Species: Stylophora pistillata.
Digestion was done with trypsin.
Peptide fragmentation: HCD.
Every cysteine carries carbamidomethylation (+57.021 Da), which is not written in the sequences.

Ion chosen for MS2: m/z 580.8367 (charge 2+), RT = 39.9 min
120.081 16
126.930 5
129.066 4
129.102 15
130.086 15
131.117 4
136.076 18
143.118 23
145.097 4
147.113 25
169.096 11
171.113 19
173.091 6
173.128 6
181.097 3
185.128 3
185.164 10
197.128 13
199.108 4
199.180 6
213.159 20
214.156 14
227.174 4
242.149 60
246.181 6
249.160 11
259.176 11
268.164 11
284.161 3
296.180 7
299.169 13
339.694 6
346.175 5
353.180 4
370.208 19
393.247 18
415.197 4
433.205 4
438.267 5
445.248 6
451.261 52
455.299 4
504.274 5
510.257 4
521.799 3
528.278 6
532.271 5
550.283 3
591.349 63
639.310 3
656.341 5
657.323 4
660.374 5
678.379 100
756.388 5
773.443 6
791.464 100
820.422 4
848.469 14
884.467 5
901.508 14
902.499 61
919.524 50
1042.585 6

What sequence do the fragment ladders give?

Precursor record: m/z 580.8367 | charge 2+ | neutral mass 1159.659 Da.

We read the y series from the C-terminus, starting from water plus a proton (19.018):
y1 147.113: +128.095 = K
y2 246.181: +99.068 = V
y3 393.247: +147.066 = F
y5 591.349: +198.102 = a gap, perhaps P + T
y6 678.379: +87.030 = S
y7 791.464: +113.085 = L/I
y8 919.524: +128.060 = Q
From the end of the y ladder to the whole peptide (MH+): 241.14 = a gap, perhaps L/I + Q

The b ions, taken from the N-terminus, build up from a proton (1.007):
b 129.066: +128.059 = a gap, perhaps Q, or A + G
b 242.149: +113.083 = L/I
b 370.208: +128.059 = Q

So far the sequence reads (128.059 Da)LQLS(198.102 Da)FVK, with masses in place of the unread parts. Leu and Ile weigh the same, so both are written L.

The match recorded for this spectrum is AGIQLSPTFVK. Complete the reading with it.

Gap 128.059 -> AG (128.059)
Gap 198.102 -> PT (198.100)
Peptide mass: 1159.660 Da (calculated).

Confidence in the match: near certain, 99%
Peak identities: 678.379: y6; 791.464: y7; 591.349: y5; 902.499: y8-NH3; 242.149: b3; 451.261: y8-H2O++; 919.524: y8; 147.113: y1; 143.118: int(GI-CO); 370.208: b4; 171.113: int(GI); 393.247: y3; 120.081: imm(F); 129.102: y1-H2O; 130.086: y1-NH3; 901.508: y8-H2O; 214.156: a3; 299.169: int(GIQ); 296.180: y5++; 339.694: y6++; 246.181: y2; 346.175: int(PTF); 660.374: y6-H2O; 433.205: int(SPTF); 353.180: b4-NH3; 199.108: int(PT); 129.066: b2; 181.097: int(PT-H2O)